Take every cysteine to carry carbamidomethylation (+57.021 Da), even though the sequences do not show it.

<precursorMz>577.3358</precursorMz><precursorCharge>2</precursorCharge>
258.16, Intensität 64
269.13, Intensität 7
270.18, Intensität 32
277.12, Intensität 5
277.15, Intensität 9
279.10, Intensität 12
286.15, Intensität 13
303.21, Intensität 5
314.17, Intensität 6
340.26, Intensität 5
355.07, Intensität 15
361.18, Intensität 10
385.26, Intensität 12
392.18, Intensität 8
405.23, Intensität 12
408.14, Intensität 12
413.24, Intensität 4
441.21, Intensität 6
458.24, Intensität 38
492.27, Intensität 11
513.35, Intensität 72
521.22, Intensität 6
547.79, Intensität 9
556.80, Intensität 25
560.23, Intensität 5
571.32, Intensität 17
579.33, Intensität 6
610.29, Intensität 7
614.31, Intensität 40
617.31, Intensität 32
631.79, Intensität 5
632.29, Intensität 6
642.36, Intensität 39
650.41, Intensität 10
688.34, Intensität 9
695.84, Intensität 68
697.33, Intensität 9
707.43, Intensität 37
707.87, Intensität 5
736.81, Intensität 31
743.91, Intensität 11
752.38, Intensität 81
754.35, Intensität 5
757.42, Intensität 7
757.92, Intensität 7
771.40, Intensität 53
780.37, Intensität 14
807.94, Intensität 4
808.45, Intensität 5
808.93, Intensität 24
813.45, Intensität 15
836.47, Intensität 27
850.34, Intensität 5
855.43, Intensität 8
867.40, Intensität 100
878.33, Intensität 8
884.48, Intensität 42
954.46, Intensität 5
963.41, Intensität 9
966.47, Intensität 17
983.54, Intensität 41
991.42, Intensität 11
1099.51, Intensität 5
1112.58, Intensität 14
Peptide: AVVLEALPGER (confidence 90%)
PTMs: none | Molecular formula: C51H88N14O16 | Precursor error: +5.9 ppm | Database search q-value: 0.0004 | Taxon: Myxococcus xanthus | Measured neutral mass: 1152.657 Da | Stretches of unproven order: A1-V2, G9-R11
Ion assignments:
- b3, 270.18
- y2-H2O, 286.15
- int(LEA), 314.17
- y3, 361.18
- y4-NH3, 441.21
- y4, 458.24
- y5, 571.32
- y6, 642.36
- y7, 771.40
- y8, 884.48
- y9, 983.54
Probably mixed in: ILLYDEFEGHPLRK, 3+, precursor 577.31. Ions: y2 303.21, b3 340.26, y4 513.35, y5 650.41, y6 707.43, y7 836.47, y9 1112.58

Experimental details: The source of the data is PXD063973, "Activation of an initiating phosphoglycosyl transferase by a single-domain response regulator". The analysed material came from Myxococcus xanthus DK 1622. Sample details: strain: DK1622 background; material: cells. The sample was digested using trypsin. Spectra were acquired by HCD fragmentation; the instrument was Orbitrap Exploris 480.